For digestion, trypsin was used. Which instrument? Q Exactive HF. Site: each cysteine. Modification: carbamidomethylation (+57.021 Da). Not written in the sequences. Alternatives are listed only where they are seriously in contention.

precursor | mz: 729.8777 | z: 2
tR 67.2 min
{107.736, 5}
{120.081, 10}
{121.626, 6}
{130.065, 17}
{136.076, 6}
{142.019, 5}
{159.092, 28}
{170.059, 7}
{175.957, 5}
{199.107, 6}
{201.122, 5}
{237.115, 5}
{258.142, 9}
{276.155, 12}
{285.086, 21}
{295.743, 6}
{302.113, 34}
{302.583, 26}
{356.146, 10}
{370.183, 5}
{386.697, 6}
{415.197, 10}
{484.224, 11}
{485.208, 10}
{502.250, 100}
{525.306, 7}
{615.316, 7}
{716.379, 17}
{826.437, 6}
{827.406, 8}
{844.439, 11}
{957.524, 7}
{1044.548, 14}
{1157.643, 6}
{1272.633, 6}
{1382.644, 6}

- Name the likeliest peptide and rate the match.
  WDLSIQTIPEEK
Chance of being right: 99%

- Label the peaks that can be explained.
  * 159.092 = Imm-W
* 201.122 = LS internal
* 258.142 = y2-H2O
* 276.155 = y2
* 302.113 = b2
* 356.146 = PEE internal
* 415.197 = b3
* 502.250 = y4
* 615.316 = b5
* 716.379 = y6
* 844.439 = y7
* 957.524 = y8
* 1044.548 = y9
* 1157.643 = y10